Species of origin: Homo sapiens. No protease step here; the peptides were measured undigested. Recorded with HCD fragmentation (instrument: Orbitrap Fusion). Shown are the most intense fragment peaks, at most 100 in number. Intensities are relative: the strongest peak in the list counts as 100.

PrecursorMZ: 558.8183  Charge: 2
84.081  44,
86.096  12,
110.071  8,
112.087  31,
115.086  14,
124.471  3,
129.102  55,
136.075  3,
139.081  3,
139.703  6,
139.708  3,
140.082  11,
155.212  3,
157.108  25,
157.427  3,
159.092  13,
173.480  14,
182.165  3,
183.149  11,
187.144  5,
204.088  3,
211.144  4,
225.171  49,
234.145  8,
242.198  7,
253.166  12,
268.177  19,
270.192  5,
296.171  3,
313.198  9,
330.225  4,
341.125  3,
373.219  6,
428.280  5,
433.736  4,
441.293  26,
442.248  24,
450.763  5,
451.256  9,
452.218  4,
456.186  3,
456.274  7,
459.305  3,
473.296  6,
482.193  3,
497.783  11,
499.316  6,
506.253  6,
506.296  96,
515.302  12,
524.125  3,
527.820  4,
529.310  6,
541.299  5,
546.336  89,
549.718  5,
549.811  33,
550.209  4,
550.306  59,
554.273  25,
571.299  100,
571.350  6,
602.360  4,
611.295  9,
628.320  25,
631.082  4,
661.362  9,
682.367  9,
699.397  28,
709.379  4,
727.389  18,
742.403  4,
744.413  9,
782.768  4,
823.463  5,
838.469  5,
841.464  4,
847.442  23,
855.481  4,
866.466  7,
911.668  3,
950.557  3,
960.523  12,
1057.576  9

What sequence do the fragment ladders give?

A precursor at m/z 558.8183 with charge 2+ means a neutral mass of 1115.622 Da.

Beginning at water plus a proton (19.018), read the y ions from the C-terminus:
y2 234.145: +215.127 = tentatively K + S, order unknown
y? 546.336: +312.191 = possibly R + R
y? 661.362: +115.026 = D
y? 847.442: +186.080 = W
y? 960.523: +113.081 = L/I
The last y ion falls 156.11 short of MH+, which corresponds to R

b series | from N-terminus | start H+ (1.007):
b2 270.192: +269.185 = tentatively L/I + R, order unknown
b3 456.274: +186.082 = W
b4 571.299: +115.025 = D
b5 628.320: +57.021 = G
b6 727.389: +99.069 = V
Difference between MH+ less water and the last b ion: 371.23 = a gap, left open

Given the precursor mass, the b ion at 727.389 and the y ion at 234.145 break bonds that are 156.10 apart: R

Reading, N- to C-terminus: RLWDGVR[gap 215.127] (unresolved stretches are given as masses). Mass does not tell L from I, so L stands for either.

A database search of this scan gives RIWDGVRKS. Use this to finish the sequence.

Gap 215.127 -> KS (215.127)
Its calculated mass is 1115.620 Da, and the precursor gives 1115.622.

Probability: 0.99
Assignments: 571.299: b4; 506.296: b8++; 546.336: y5; 550.306: parent-NH3++; 84.081: immonium K-NH3; 549.811: parent-H2O++; 112.087: immonium R-NH3; 699.397: a6; 441.293: int(GVRK); 554.273: b4-NH3; 628.320: b5; 442.248: b7++; 847.442: y7; 727.389: b6; 159.092: immonium W; 960.523: y8; 253.166: b2-NH3; 86.096: immonium L/I; 497.783: b8-NH3++; 313.198: int(GVR); 611.295: b5-NH3; 661.362: y6; 234.145: y2; 866.466: b7-NH3; 456.274: b3; 242.198: a2; 373.219: y3-NH3; 529.310: y5-NH3; 428.280: a3; 270.192: b2; 709.379: b6-H2O; 433.736: b7-NH3++